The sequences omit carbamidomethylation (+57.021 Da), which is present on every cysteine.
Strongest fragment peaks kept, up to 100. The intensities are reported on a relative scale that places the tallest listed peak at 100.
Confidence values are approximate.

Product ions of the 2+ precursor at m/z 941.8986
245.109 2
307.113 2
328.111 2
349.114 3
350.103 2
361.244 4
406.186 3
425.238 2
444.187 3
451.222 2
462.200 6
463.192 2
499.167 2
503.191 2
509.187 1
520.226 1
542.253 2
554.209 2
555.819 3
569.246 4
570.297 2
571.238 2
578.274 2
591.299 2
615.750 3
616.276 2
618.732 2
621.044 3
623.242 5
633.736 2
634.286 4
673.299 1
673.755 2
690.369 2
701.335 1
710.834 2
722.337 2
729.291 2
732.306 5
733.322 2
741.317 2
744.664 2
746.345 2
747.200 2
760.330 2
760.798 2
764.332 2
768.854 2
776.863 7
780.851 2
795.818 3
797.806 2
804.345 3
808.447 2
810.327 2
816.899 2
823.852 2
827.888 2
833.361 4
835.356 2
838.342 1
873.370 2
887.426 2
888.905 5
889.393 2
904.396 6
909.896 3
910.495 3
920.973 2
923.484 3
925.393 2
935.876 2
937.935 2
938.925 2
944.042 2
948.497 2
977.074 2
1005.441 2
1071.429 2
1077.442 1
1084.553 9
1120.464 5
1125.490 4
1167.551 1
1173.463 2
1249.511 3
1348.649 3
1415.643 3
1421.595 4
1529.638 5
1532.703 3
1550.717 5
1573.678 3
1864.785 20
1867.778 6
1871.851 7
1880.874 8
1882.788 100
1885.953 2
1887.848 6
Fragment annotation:
406.19 → y3
569.25 → y4
732.31 → y5
833.36 → y6
904.40 → y7
909.90 → parent-CH4SO 2+
1005.44 → y8
1120.46 → y9
1882.79 → parent
Shortlist:
1. ITNM[Oxidation]DTADTATYYCAR - highly likely
Modified residues: oxidation on M4 | Monoisotopic mass: 1881.7873 Da | Mass error: -2.5 ppm | Matched intensity: 34% | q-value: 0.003 | Observed mass: 1881.783 Da | Order not fixed by the main ion series: I1-A7, C14-R16

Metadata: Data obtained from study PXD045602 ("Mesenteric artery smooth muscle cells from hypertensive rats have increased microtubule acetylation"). This one is from Rattus norvegicus. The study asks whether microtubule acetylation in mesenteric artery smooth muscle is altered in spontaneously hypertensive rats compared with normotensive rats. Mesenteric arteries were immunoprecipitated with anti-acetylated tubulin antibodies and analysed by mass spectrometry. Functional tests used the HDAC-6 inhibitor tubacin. Experimental condition: material: mesenteric artery; extract: anti-acetylated tubulin immunoprecipitation, trypsin and Glu-C digest. Digestion enzyme: trypsin. Instrument: timsTOF Pro. Multiply charged fragments may be listed at their singly charged m/z, since the data were charge-deconvoluted.